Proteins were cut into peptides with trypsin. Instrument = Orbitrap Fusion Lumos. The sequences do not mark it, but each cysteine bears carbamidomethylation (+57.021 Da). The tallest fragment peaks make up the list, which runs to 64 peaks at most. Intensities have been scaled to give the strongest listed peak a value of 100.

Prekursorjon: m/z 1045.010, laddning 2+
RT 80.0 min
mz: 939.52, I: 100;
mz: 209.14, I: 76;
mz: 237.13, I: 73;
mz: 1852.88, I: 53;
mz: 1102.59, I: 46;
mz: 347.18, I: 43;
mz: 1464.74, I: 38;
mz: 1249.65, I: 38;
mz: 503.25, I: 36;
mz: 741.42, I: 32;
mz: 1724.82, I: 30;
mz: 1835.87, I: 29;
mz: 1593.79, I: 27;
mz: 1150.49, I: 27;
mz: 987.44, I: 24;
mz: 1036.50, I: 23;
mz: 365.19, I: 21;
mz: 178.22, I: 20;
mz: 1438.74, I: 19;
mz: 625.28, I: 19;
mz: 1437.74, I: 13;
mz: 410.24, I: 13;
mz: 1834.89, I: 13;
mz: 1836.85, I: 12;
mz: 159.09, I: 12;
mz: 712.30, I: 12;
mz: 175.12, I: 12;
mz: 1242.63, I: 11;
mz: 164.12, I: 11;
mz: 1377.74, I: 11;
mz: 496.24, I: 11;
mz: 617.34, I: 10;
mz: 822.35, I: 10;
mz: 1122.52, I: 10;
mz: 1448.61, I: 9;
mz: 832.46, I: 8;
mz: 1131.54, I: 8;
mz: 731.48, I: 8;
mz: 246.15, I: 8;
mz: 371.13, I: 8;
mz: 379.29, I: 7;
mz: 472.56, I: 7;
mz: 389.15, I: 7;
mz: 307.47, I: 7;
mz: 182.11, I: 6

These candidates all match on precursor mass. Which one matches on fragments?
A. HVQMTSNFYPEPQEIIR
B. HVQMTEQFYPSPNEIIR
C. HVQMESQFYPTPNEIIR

HVQMESQFYPTPNEIIR, option C. The b and y ions that match come to 7 for A, 8 for B and 17 for C.

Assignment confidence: very high, 99%
Peaks accounted for: y1 175.12, y6 741.42, y8 939.52, y9 1102.59, y10 1249.65, y11 1377.74, y12 1464.74, y13 1593.79, y14 1724.82, y15 1852.88, b2 237.13, b3 365.19, b4 496.24, b5 625.28, b6 712.30, b8 987.44, b9 1150.49, y15-H2O 1834.89, y15-NH3 1835.87, b3-H2O 347.18, b7-H2O 822.35, a2 209.14, prec-NH3++ 1036.50, int(QME) 389.15